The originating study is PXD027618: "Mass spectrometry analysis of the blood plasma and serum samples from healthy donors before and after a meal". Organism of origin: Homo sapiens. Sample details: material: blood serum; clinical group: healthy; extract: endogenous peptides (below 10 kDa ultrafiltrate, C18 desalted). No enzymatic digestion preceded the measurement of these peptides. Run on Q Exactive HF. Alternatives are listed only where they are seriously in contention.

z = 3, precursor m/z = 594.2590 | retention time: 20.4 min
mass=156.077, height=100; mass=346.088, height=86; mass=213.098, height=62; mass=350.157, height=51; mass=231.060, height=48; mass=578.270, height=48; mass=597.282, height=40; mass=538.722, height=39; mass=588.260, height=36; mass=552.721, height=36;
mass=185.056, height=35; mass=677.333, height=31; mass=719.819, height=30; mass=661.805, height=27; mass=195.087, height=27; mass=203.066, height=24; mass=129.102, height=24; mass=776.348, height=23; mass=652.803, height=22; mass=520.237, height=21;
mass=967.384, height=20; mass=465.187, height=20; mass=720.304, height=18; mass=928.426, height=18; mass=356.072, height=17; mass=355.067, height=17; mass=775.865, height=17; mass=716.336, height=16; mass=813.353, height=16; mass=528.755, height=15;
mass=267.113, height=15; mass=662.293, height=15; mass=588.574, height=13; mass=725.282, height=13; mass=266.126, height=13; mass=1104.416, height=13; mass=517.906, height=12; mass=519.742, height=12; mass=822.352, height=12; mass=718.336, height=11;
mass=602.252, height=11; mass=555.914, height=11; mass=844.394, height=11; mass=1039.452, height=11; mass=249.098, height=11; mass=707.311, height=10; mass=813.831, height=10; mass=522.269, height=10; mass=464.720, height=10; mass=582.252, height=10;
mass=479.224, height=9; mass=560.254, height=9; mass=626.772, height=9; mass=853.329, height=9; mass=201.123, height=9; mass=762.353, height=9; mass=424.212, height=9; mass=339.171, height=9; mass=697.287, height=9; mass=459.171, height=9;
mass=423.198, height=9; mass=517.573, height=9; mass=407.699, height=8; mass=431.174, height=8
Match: DDDLEHQGGHVLDHGH
Reliability: 0.99
Competing matches: none found
Modified residues: none; Formula: C73H105N25O28; Calculated monoisotopic mass: 1779.7561 Da; Residues whose order the peaks leave open: none
Interpreted peaks: y1+ (156.077), b3+ (346.088), y2+ (213.098), y3+ (350.157), b2+ (231.060), y5+ (578.270), y11++ (597.282), precursor-H2O+++ (588.260), b10++ (552.721), y6+ (677.333), y12++ (661.805), y2-H2O+ (195.087), a2+ (203.066), y12-H2O++ (652.803), y10-NH3++ (520.237), b9+ (967.384), y4+ (465.187), y9+ (928.426), y14++ (775.865), b15++ (813.353), y10++ (528.755), int EH (267.113), precursor-NH3+++ (588.574), b6+ (725.282), int HQ (266.126), b10+ (1104.416), y14+++ 13C (517.906), y10-H2O++ (519.742), y13++ (718.336), b11++ (602.252), y15+++ (555.914), y10-NH3+ (1039.452), int EH-H2O (249.098), b13-H2O++ (707.311), y9++ (464.720), y5-H2O+ (560.254), b7+ (853.329), y6++ (339.171), a6+ (697.287), b4+ (459.171), int LDHG (423.198), y14+++ (517.573), y7++ (407.699), a4+ (431.174)